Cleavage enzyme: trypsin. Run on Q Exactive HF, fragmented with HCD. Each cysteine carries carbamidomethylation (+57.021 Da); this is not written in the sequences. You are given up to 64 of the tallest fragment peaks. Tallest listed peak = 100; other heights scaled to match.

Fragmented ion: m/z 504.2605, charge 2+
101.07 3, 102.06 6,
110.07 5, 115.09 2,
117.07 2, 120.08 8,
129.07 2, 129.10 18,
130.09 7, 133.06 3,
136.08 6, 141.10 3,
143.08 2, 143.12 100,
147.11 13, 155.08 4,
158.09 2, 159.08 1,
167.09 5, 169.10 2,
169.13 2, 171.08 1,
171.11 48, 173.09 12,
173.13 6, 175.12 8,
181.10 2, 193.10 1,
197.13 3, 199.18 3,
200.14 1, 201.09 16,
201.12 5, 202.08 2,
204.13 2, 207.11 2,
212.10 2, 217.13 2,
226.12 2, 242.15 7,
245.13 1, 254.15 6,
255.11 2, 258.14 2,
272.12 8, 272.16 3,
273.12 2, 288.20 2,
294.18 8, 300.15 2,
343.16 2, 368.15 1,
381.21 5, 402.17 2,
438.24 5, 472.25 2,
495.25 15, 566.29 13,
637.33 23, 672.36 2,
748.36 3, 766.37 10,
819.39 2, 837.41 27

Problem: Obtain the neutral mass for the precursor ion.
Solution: Applying (m/z − 1.00728) × 2 yields 1006.506 Da.

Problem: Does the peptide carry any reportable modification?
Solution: No, none to report.

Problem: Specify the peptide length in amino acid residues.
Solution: 11 residues in total.

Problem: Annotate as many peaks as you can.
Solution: {"101.07": "int AG-CO", "102.06": "immonium E", "115.09": "int AA-CO", "120.08": "immonium F", "129.07": "int AG", "129.10": "y_1-H2O", "130.09": "y_1-NH3", "143.08": "int AA", "143.12": "a_2", "147.11": "y_1", "171.11": "b_2", "173.09": "int AE-CO", "201.09": "int AE", "202.08": "int GGS", "242.15": "b_3", "272.12": "int AEA", "273.12": "int AGGS", "294.18": "y_2", "300.15": "int VAE", "343.16": "int AEAA", "381.21": "y_3", "438.24": "y_4", "495.25": "y_5", "566.29": "y_6", "637.33": "y_7", "748.36": "y_8-H2O", "766.37": "y_8", "819.39": "y_9-H2O", "837.41": "y_9"}

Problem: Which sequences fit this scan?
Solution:
#1 AVAEAAGGSFK (99%)

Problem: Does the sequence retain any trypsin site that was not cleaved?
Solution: No missed cleavages.

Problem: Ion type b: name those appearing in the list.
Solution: b2 and b3.